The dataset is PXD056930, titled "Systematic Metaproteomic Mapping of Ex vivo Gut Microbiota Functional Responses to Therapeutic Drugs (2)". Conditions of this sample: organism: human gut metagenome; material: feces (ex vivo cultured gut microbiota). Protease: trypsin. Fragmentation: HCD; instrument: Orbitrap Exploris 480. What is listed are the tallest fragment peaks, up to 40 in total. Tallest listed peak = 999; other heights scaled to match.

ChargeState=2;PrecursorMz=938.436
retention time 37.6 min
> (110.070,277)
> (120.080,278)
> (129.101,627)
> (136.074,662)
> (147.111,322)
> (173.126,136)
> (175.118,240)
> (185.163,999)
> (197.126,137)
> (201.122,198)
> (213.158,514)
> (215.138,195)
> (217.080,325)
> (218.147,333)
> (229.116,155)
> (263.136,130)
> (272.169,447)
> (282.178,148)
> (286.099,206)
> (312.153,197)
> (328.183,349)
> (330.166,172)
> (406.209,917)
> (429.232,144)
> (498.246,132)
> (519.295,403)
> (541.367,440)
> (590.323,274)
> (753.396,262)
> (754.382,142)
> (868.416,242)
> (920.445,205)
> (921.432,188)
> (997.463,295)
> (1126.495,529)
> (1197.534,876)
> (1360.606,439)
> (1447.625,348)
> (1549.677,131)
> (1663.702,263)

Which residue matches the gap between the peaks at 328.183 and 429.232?
With a residue mass of 101.048, threonine (T) matches the gap of 101.049.

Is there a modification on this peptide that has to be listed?
No, nothing to report.

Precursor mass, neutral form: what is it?
Multiplying (m/z − 1.00728) by 2 gives a neutral mass of 1874.857 Da.

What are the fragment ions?
147.111 (y1), 218.147 (y2), 406.209 (y4), 519.295 (y5), 590.323 (y6), 753.396 (y7), 868.416 (y8), 997.463 (y9), 1126.495 (y10), 1197.534 (y11), 1360.606 (y12), 1447.625 (y13), 1663.702 (y15), 213.158 (b2), 328.183 (b3), 429.232 (b4), 129.101 (y1-H2O), 201.122 (y2-NH3), 498.246 (b5-H2O), 185.163 (a2), 217.080 (internal DT), 229.116 (internal LD), 312.153 (internal LDT-H2O), 330.166 (internal LDT), 136.074 (immonium Y)

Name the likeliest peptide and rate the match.
VLDTSYAEEDYAIGMAK
Probability: 99%

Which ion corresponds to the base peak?
That peak, m/z 185.163, is a2: the first 2 residues (VL), charge 1+, minus CO.

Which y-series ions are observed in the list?
y1, y2, y4, y5, y6, y7, y8, y9, y10, y11, y12, y13 and y15.